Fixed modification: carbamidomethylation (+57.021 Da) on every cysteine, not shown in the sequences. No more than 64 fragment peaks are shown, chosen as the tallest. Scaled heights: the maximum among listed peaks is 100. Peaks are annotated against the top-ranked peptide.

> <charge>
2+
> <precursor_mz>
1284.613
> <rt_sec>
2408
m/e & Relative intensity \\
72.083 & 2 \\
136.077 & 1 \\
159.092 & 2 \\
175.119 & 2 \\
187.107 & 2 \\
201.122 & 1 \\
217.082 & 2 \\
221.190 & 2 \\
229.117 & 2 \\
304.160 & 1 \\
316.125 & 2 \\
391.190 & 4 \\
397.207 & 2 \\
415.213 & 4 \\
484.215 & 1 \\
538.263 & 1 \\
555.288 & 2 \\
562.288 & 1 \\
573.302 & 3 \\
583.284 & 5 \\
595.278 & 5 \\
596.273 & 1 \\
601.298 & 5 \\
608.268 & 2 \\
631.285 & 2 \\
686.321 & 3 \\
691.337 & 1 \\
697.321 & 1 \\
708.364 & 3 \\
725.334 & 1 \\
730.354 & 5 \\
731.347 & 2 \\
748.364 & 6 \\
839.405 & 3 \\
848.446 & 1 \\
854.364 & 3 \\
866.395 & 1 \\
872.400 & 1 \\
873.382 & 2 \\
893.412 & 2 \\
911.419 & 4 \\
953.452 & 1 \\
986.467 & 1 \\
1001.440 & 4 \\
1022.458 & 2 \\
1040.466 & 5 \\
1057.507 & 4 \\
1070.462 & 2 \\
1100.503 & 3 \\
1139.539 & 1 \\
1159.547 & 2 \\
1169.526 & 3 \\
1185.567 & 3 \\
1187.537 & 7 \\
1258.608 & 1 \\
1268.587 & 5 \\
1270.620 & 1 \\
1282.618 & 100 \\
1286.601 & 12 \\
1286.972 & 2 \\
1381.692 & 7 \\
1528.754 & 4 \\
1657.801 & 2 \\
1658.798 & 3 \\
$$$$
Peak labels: 136.08: Imm-Y | 159.09: Imm-W | 175.12: y1 | 187.11: b2 | 201.12: internal-VE-CO | 217.08: internal-SE | 229.12: internal-VE | 304.16: y2 | 316.13: internal-EW | 391.19: y3 | 397.21: b4-H2O | 415.21: b4 | 538.26: y4 | 573.30: a5 | 583.28: b5-H2O | 595.28: y5 | 601.30: b5 | 708.36: y6 | 730.35: b6-H2O | 748.36: b6 | 839.41: y7 | 893.41: b7-H2O | 911.42: b7 | 986.47: y8 | 1022.46: b8-H2O | 1040.47: b8 | 1057.51: y9 | 1159.55: a9 | 1169.53: b9-H2O | 1185.57: y11 | 1187.54: b9 | 1258.61: a10 | 1268.59: b10-H2O | 1282.62: y12 | 1286.60: b10 | 1381.69: y13 | 1528.75: y14 | 1657.80: y15 | 1658.80: y15+i
Interpretation: SVVEWFYEFVPGAAFMLGFSER (99%)
Elemental formula: C124H170N26O32S
Calculated monoisotopic mass: 2567.2195 Da
Explained intensity: 84%
Neutral mass: 2567.211 Da

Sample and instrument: Protein digestion was performed with trypsin. Fragmentation: CID.